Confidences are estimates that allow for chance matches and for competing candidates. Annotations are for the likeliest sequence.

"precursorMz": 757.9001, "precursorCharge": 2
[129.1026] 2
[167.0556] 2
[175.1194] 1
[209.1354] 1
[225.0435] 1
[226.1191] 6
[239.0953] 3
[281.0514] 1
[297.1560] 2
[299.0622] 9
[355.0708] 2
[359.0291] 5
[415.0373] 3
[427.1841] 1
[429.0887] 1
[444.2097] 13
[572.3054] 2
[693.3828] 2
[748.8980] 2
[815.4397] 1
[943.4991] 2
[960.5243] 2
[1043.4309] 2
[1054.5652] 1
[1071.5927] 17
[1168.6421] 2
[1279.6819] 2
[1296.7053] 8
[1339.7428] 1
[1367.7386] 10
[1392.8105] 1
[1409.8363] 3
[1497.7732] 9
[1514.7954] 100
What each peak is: 444.2097: y4 | 572.3054: y5 | 815.4397: b7 | 943.4991: b8 | 1071.5927: b9 | 1168.6421: b10 | 1296.7053: b11 | 1367.7386: b12 | 427.1841: y4-17 | 1054.5652: b9-17 | 1279.6819: b11-17 | 1339.7428: a12 | 748.8980: parent-18^2+ | 1514.7954: parent | 297.1560: PQA internal
Interpretation: KGSREEKQKPQAE (0.99)
Modified residues: none
Formula: C62H107N21O23
Monoisotopic mass: 1513.7849 Da
Explained intensity: 74%
From protein: Elongation factor 1-gamma (EEF1G, P26641)
Observed mass: 1513.786 Da

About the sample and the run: Organism(s): Homo sapiens. The study maps phosphorylation sites on recombinant human Sgk3 kinase purified from two expression hosts, insect Sf9 cells and human HEK 293T cells, to check stimulation loop, turn motif and hydrophobic motif phosphorylation. Each purified protein was digested with GluC and analysed by LC-MS/MS. Conditions of this sample: strain: HEK 293T cells (expression host); material: purified recombinant Sgk3 protein; extract: GluC digest. Cleaved with Glu-C. Analysis was carried out on Q Exactive. These are deconvoluted peaks, so an ion of higher charge, the precursor included, can appear at its 1+ m/z.